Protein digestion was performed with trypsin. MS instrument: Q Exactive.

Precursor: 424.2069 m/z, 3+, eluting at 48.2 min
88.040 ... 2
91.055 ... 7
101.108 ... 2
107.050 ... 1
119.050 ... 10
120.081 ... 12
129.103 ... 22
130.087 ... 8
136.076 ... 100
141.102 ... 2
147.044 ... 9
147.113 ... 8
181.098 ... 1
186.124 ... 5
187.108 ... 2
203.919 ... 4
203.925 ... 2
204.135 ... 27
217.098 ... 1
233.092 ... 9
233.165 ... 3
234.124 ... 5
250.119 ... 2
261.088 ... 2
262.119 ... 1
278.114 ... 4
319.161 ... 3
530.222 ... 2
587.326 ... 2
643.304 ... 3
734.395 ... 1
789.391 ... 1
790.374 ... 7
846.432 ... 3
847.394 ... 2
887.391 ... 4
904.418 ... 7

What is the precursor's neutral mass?
1269.599 Da, found by subtracting 1.00728 from the m/z and multiplying the difference by 3.

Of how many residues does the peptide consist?
The peptide is 10 residues long.

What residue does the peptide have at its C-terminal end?
Lysine, written K.

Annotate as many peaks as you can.
| m/z | ion |
|---|---|
| 136.076 | Imm-Y |
| 204.135 | y2 |
| 129.103 | y1-H2O |
| 120.081 | Imm-F |
| 130.087 | y1-NH3 |
| 147.113 | y1 |
| 186.124 | y2-H2O |
| 234.124 | internal-NF-CO |
| 278.114 | b2 |
| 319.161 | y3 |
| 846.432 | y7 |
| 261.088 | b2-NH3 |
| 187.108 | y2-NH3 |
| 530.222 | internal-REED |
| 101.108 | Imm-K |
| 250.119 | a2 |
| 88.040 | Imm-D |
| 262.119 | internal-NF |

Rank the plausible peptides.
YNFLREEDGK, probability 99%

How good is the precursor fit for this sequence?
theoretical_mz=424.2069; error=-0.1 ppm.